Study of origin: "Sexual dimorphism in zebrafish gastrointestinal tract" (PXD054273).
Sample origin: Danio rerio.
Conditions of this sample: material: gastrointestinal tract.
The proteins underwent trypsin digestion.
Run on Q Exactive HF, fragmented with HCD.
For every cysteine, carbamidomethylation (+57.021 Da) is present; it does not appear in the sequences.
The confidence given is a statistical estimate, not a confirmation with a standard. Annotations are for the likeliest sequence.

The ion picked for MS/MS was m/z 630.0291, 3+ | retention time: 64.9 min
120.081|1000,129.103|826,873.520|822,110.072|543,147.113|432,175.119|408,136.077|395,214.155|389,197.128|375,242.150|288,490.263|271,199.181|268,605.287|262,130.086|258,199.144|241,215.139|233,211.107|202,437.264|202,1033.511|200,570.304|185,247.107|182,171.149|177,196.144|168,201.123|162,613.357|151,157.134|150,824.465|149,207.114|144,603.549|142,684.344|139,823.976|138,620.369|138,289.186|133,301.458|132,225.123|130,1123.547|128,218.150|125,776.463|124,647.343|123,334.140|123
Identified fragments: y1 at 147.113, y2 at 218.150, y3 at 289.186, y6 at 620.369, y8 at 776.463, y9 at 873.520, y9++ at 437.264, y16++ at 823.976, b2 at 242.150, y1-H2O at 129.103, y1-NH3 at 130.086, y2-NH3 at 201.123, y12-NH3++ at 613.357, b2-NH3 at 225.123, a2 at 214.155, int FGE at 334.140, imm F at 120.081
What it could be:
1. QIFGEAIKQPGVAFIAAK (confidence 0.90)
Elemental formula: C89H142N22O23; Calculated mass: 1887.0618 Da; Intensity explained: 51%; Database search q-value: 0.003; Taxon: Danio rerio; Precursor neutral mass: 1887.065 Da